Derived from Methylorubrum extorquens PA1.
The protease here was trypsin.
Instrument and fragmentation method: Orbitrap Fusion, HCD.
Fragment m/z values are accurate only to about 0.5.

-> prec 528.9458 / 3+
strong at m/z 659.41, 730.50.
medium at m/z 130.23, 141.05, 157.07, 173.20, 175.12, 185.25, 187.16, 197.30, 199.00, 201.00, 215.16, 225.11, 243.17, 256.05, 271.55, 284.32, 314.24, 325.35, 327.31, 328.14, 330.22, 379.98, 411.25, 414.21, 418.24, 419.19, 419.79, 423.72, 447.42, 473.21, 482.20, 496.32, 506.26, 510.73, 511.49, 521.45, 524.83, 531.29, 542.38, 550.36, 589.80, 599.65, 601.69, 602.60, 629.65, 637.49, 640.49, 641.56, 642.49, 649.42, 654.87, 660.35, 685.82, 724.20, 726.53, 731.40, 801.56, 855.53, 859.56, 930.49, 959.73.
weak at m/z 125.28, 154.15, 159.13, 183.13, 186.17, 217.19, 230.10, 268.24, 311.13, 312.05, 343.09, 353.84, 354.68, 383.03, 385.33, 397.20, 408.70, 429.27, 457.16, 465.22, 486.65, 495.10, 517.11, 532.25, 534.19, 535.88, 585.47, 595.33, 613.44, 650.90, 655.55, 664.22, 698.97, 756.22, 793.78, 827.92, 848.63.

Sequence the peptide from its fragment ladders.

The precursor is at m/z 528.9458, its charge is 3+, and its neutral mass is 1583.816 Da.

y series, C-terminal end first, starting from the mass of water plus a proton (19.018):
y1 175.12: +156.10 = R
y3 418.24: +243.12 = a gap that fits D + K/Q, or E + N, or G + W, or R + S (order open)
y4 531.29: +113.05 = L/I
y5 602.60: +71.31 = A
y6 659.41: +56.81 = G
y7 730.50: +71.09 = A
y8 859.56: +129.06 = E
y9 930.49: +70.93 = A
Taking the last y ion from MH+ leaves 654.33 = an open gap

In the b series, reading runs from the N-terminus and begins at a proton (1.007):
b2 243.17: +242.16 = a gap that fits E + L/I, or K/Q + N (order open)
b ion 429.27: +186.10 = a gap that fits W, or A + D, or E + G, or S + V (order open)
b ion 542.38: +113.11 = L/I
b ion 726.53: +184.15 = a gap that fits A + L/I, or P + S (order open)
b ion 855.53: +129.00 = E

b 542.38 plus y 930.49 differs from the neutral mass plus two protons by 112.96 = L/I

These steps get as far as <gap 242.16><gap 186.10>LLAEAGAL<gap 243.12>R, leaving the gaps open. Leu and Ile weigh the same, so both are written L.

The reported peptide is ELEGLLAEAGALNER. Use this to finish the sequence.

242.16 Da is EL, whose residues add up to 242.127.
186.10 Da is EG, whose residues add up to 186.064.
243.12 Da is NE, whose residues add up to 243.086.
The whole peptide comes to 1583.816 Da, against 1583.816 measured.

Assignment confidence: confident, 99%
Peak identities: 175.12 [y1], 243.17 [b2], 411.25 [b4-H2O], 418.24 [y3], 429.27 [b4], 531.29 [y4], 532.25 [y4 M+1], 542.38 [b5], 585.47 [y5-NH3], 602.60 [y5], 659.41 [y6], 660.35 [y6 M+1], 726.53 [b7], 730.50 [y7], 731.40 [y7 M+1], 855.53 [b8], 859.56 [y8], 930.49 [y9]